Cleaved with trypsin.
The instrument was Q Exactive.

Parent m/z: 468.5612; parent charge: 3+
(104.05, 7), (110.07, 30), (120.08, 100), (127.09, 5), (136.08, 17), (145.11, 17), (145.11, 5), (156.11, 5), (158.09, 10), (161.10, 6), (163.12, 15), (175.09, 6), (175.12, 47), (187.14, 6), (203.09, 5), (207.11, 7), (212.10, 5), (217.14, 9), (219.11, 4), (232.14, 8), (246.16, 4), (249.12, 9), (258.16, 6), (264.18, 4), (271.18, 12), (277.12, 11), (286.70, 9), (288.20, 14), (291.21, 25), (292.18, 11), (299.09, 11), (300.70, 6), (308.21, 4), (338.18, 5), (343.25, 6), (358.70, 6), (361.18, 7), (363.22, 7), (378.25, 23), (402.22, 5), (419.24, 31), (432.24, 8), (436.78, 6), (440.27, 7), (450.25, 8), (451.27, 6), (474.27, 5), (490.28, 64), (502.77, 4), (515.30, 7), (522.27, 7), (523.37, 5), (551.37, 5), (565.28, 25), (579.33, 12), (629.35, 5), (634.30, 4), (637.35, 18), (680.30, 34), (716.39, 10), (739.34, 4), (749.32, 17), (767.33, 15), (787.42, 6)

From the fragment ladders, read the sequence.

The precursor appears at m/z 468.5612 with charge 3+; its neutral mass is 1402.662 Da.

The y ions, taken from the C-terminus, build up from water plus a proton (19.018):
y1 175.12: +156.10 = R
y2 288.20: +113.08 = L/I
y3 419.24: +131.04 = M
y4 490.28: +71.04 = A
y5 637.35: +147.07 = F
From the last y ion to the whole peptide (MH+): 766.32 = a gap (residues unknown)

b ions, from the N-terminus, starting at a proton (1.007):
b1 292.18: +291.17 = F with the terminal +144.10
b2 363.22: +71.04 = A
b3 450.25: +87.03 = S
b4 565.28: +115.03 = D
b5 680.30: +115.02 = D
b6 767.33: +87.03 = S

The matching sequence is [iTRAQ4plex]-FASDDSFAMIR, which has a calculated mass of 1402.667 Da. The masses do not tell L from I, so that choice is not read from the ladders.

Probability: 99%
Fragment assignments: y1 +R 175.12, y2 +I 288.20, y3 +M 419.24, y4 +A 490.28, y5 +F 637.35, b1 +[iTRAQ4plex]-F 292.18, b2 +A 363.22, b3 +S 450.25, b4 +D 565.28, b5 +D 680.30, b6 +S 767.33, y1-NH3 158.09, y2-NH3 271.18, y3-NH3 402.22, b3-H2O 432.24, b6-H2O 749.32, a1 264.18, a6 739.34, int AM-CO 175.09, int AM 203.09, int FA 219.11, immonium M 104.05, immonium F 120.08, whole tag 145.11